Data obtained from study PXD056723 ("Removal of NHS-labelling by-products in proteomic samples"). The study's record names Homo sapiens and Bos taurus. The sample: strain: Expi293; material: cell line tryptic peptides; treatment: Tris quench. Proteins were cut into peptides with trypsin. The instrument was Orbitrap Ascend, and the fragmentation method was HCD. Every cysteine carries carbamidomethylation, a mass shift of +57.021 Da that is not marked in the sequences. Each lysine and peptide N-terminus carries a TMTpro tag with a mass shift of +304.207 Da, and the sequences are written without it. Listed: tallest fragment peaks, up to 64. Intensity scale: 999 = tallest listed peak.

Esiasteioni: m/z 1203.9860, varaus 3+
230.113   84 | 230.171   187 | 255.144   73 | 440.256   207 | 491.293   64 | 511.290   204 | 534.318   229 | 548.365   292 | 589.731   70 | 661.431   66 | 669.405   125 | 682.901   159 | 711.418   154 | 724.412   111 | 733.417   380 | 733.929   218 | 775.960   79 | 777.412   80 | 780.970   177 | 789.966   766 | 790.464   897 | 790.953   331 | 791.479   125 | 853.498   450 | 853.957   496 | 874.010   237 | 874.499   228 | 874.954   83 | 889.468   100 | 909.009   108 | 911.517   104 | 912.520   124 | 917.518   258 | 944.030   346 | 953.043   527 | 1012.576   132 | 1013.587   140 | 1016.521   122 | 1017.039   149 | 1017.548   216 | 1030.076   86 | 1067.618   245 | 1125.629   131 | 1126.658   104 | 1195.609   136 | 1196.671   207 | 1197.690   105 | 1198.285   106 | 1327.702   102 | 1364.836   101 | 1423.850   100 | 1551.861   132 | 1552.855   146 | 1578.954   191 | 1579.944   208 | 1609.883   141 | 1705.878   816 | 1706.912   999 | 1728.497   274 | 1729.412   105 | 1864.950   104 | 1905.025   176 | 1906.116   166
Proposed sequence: GSEGKPSLTLPASAPGPEEALTTVTVAPAPR
ID confidence: high, 90%
Calculated mass: 3608.9911 Da
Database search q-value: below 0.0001
Protein's organism: Homo sapiens
Precursor neutral mass: 3608.936 Da
Order not fixed by the main ion series: G1-K5, P6-L8, P11-A12, P15-G16, P17-E19, A20-L21, T23-V24, T25-V26, P28-R31
Identified fragments: 230.113 (int ASA), 255.144 (y2-NH3), 440.256 (y4), 511.290 (y5), 534.318 (b5^2), 682.901 (b8^2), 711.418 (y7), 724.412 (b9-H2O^2), 733.417 (b9^2), 780.970 (b10-H2O^2), 789.966 (b10^2), 790.464 (b10^2 iso1), 874.010 (b12^2), 909.009 (b13-NH3^2), 911.517 (y9), 917.518 (b13^2), 944.030 (b14-H2O^2), 953.043 (b14^2), 1012.576 (y10), 1013.587 (y10 iso1), 1016.521 (y21^2), 1030.076 (b16^2), 1067.618 (b5), 1196.671 (y12), 1551.861 (y15), 1552.855 (y15 iso1), 1578.954 (b10), 1705.878 (y17)